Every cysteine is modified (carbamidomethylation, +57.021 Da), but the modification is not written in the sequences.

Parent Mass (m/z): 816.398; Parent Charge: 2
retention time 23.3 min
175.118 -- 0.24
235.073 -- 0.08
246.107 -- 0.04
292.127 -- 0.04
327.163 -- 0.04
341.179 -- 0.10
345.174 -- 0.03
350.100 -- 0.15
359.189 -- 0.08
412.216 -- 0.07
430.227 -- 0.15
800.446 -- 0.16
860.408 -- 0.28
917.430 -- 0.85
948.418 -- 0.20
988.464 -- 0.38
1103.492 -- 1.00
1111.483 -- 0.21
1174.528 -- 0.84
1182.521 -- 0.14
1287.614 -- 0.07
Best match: VSGTLADAGPAAESQ(deam)TR
Confidence in the match: 0.80
Neutral mass: 1630.781 Da
Assignments:
175.118: y1+
860.408: y8+
917.430: y9+
988.464: y10+
1103.492: y11+
1174.528: y12+
1287.614: y13+
345.174: b4+
327.163: b4-H2O+
246.107: internal SGT
359.189: internal SGTL

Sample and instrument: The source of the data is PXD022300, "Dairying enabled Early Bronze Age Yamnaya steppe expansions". Conditions of this sample: organism: Homo sapiens; material: dental calculus (ancient). Enzyme: trypsin. Recorded on Q Exactive HF.